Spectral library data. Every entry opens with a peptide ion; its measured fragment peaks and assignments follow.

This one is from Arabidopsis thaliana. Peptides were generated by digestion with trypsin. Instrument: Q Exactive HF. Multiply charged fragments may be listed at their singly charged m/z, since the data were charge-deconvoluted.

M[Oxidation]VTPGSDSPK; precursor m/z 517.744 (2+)
#1 74.061 [80] "immonium T"
#2 84.081 [15] "immonium K-NH3"
#3 110.097 [12]
#4 127.087 [17]
#5 129.102 [22] "y1-H2O"
#6 130.032 [14]
#7 147.112 [13] "y1"
#8 155.118 [114]
#9 183.113 [71] "b2-CH4SO"
#10 219.116 [629] "a2"
#11 226.155 [14] "y2-H2O"
#12 244.165 [59] "y2"
#13 247.111 [553] "b2"
#14 256.129 [51] "internal TPG"
#15 256.165 [17]
#16 284.160 [130] "b3-CH4SO"
#17 286.122 [22]
#18 308.161 [13]
#19 330.148 [25] "b3-H2O"
#20 331.197 [88] "y3"
#21 348.158 [349] "b3"
#22 357.139 [23] "internal PGSD"
#23 385.688 [38] "y8-H2O++"
#24 426.161 [22]
#25 444.173 [36] "internal PGSDS"
#26 446.225 [20] "y4"
#27 454.211 [15]
#28 527.208 [12]
#29 533.257 [12] "y5"
#30 590.278 [66] "y6"
#31 669.320 [53] "y7-H2O"
#32 687.330 [999] "y7"
#33 744.352 [37]
#34 770.366 [48] "y8-H2O"
#35 788.378 [523] "y8"
#36 879.425 [11]
#37 887.448 [36] "y9"
#38 897.430 [127]
#39 952.468 [43]
#40 970.484 [278]
#41 1016.469 [74]
Assignment confidence: 0.99

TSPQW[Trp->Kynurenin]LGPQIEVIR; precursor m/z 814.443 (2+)
#1 115.087 [42]
#2 120.081 [14]
#3 129.102 [13]
#4 136.076 [39]
#5 159.092 [18] "immonium W"
#6 161.092 [19] "a2"
#7 173.129 [26]
#8 174.055 [23]
#9 175.119 [66] "y1"
#10 189.087 [19] "b2"
#11 198.124 [50] "internal PQ-CO"
#12 226.119 [314] "internal PQ"
#13 243.145 [112]
#14 268.129 [16] "b3-H2O"
#15 269.129 [17]
#16 281.096 [13]
#17 288.203 [35] "y2"
#18 302.111 [14]
#19 303.166 [28]
#20 319.139 [18] "internal QW[Trp->Kynurenin]"
#21 387.270 [36] "y3"
#22 389.182 [13]
#23 396.185 [13] "b4-H2O"
#24 399.166 [21]
#25 414.198 [35] "b4"
#26 416.192 [319] "internal PQW[Trp->Kynurenin]"
#27 431.225 [13]
#28 433.221 [13]
#29 460.219 [13]
#30 501.282 [37]
#31 503.225 [20] "internal SPQW[Trp->Kynurenin]"
#32 516.314 [57] "y4"
#33 529.277 [99] "internal PQW[Trp->Kynurenin]L"
#34 586.296 [23] "internal PQW[Trp->Kynurenin]LG"
#35 604.272 [18] "b5"
#36 629.398 [21] "y5"
#37 655.323 [13]
#38 662.872 [25] "y11-H2O++"
#39 663.366 [13] "y11-NH3++"
#40 681.335 [22]
#41 699.346 [47] "b6-H2O"
#42 711.400 [46] "y12-H2O++"
#43 717.358 [44] "b6"
#44 721.414 [18]
#45 765.418 [13]
#46 847.534 [24]
#47 854.509 [297] "y7"
#48 878.509 [20]
#49 903.470 [18]
#50 911.531 [999] "y8"
#51 948.458 [16]
#52 1024.615 [351] "y9"
#53 1146.593 [14]
#54 1196.694 [14]
#55 1197.663 [57] "y10-NH3"
#56 1214.689 [344] "y10"
#57 1325.723 [21] "y11-NH3"
#58 1342.744 [57] "y11"
#59 1404.764 [92]
#60 1422.778 [82] "y12-NH3"
#61 1439.801 [534] "y12"
#62 1440.786 [14]
#63 1626.743 [37]
#64 1628.868 [64]
Assignment confidence: 0.90

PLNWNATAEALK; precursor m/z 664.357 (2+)
#1 102.056 [54] "immonium E"
#2 110.072 [111]
#3 120.081 [113]
#4 129.102 [170] "y1-H2O"
#5 130.086 [109] "y1-NH3"
#6 136.076 [118]
#7 143.118 [44]
#8 147.113 [252] "y1"
#9 157.134 [50]
#10 159.091 [82] "immonium W"
#11 166.061 [125]
#12 175.118 [70]
#13 183.149 [999] "a2"
#14 187.145 [22]
#15 193.097 [22]
#16 199.181 [23]
#17 201.124 [47]
#18 211.144 [545] "b2"
#19 215.139 [22]
#20 228.135 [54] "internal LN"
#21 242.150 [23]
#22 260.197 [110] "y2"
#23 273.135 [101] "internal NW-CO"
#24 288.203 [57]
#25 301.130 [128] "internal NW"
#26 325.187 [471] "b3"
#27 329.125 [94]
#28 331.234 [143] "y3"
#29 417.247 [24]
#30 460.278 [60] "y4"
#31 483.275 [70] "a4"
#32 511.268 [86] "b4"
#33 531.314 [90] "y5"
#34 550.777 [39] "y10-NH3++"
#35 564.268 [21]
#36 608.285 [41] "b5-NH3"
#37 625.311 [22] "b5"
#38 632.360 [179] "y6"
#39 636.348 [48]
#40 655.325 [85]
#41 696.356 [35]
#42 703.399 [250] "y7"
#43 714.414 [164]
#44 801.447 [42]
#45 812.431 [22]
#46 817.442 [450] "y8"
#47 836.469 [71]
#48 924.481 [23]
#49 997.480 [22] "b9"
#50 999.531 [134]
#51 1003.522 [402] "y9"
#52 1013.516 [22]
#53 1051.486 [24] "b10-NH3"
#54 1068.510 [23] "b10"
#55 1100.545 [83] "y10-NH3"
#56 1117.562 [779] "y10"
#57 1128.537 [25]
#58 1229.651 [26]
#59 1230.653 [193] "y11"
#60 1241.614 [22]
#61 1292.644 [50]
#62 1310.671 [349]
#63 1318.739 [30]
#64 1327.703 [919] "parent"
Assignment confidence: 0.99